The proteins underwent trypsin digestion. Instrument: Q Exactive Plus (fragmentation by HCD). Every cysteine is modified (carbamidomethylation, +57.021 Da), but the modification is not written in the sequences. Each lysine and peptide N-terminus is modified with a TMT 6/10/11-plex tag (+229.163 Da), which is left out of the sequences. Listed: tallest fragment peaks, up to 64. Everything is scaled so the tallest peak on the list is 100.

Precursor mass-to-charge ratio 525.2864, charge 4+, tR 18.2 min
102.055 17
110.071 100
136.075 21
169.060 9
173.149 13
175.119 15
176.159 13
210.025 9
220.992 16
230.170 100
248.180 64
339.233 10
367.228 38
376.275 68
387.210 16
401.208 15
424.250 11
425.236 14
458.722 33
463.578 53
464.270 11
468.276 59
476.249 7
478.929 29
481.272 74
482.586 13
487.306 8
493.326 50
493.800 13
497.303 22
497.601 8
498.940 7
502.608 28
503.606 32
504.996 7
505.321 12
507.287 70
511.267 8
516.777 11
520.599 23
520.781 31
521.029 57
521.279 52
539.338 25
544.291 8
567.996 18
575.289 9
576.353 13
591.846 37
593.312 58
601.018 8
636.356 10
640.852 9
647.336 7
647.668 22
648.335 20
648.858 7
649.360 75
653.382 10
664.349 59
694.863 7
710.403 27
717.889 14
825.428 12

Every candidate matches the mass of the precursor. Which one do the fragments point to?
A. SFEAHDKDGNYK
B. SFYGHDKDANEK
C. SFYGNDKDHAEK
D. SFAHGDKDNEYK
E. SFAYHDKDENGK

SFEAHDKDGNYK, candidate A.

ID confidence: very high
Fragment ions:
imm(E) 102.055
imm(H) 110.071
imm(Y) 136.075
intact tag 230.170
y1 376.275
b5^2 401.208
b7^3 425.236
b6^2 458.722
b8^3 463.578
b2 464.270
y8^3 478.929
b9^3 482.586
y9^3 502.608
b10^3 520.599
precursor-18^4 520.781
precursor-17^4 521.029
precursor-17^4 isotope 521.279
y2 539.338
y6^2 591.846
b3 593.312
y3-17 636.356
y7-17^2 640.852
y7^2 649.360
y3 653.382
b4 664.349
b8^2 694.863
y4 710.403
y8^2 717.889
y5 825.428